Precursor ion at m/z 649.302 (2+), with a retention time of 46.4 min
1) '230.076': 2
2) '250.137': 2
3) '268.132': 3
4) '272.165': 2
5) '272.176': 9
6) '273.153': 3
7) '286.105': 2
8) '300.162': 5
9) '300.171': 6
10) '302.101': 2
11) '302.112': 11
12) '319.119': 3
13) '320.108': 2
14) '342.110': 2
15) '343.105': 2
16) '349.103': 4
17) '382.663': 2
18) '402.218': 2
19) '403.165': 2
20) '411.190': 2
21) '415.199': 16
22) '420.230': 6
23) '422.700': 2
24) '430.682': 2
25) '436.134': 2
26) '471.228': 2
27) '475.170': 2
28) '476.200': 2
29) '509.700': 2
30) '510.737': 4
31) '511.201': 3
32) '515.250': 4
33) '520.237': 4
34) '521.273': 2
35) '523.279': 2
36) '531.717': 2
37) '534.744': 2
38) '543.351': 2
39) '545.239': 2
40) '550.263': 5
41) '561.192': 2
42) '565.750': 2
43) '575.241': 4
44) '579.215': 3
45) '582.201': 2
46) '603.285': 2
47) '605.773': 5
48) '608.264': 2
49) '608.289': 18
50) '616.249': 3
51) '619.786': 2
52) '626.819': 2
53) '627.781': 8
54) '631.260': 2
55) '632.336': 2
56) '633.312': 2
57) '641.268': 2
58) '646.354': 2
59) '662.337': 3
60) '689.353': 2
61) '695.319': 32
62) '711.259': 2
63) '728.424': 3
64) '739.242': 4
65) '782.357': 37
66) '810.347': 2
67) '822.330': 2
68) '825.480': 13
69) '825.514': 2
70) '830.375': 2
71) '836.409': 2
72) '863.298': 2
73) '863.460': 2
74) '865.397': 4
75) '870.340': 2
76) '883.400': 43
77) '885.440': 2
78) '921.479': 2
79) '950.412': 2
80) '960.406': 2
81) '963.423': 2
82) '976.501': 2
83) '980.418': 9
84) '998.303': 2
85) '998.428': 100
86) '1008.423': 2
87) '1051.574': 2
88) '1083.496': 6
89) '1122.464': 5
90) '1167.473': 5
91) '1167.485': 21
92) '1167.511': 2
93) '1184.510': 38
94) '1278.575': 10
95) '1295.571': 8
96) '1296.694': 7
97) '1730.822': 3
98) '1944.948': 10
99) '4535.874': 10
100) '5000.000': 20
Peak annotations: y3 420.230, y5 608.289, y6 695.319, y7 782.357, y8 883.400, y9 998.428, y10 1184.510, b2 300.171, b3 415.199, b5 603.285, y3-18 402.218, y8-18 865.397, y9-18 980.418, y10-17 1167.485, a2 272.176, internal-WD 302.112, internal-GMC[Carbamidomethyl] 349.103, internal-WDT 403.165, internal-SGMC[Carbamidomethyl] 436.134
Interpretation: IWDTSSGMC[Carbamidomethyl]LK
Probability: 0.99
Modified residues: carbamidomethylation on C9
Theoretical neutral mass: 1296.5842 Da
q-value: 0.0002
Measured neutral mass: 1296.589 Da
Order not shown by the fragments: G7-M8, C9-K11

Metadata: The origin of the sample is Adineta vaga. Sample conditions: material: whole animal soluble protein extract. The protein sample was treated with trypsin for digestion. Spectrometer: timsTOF Pro.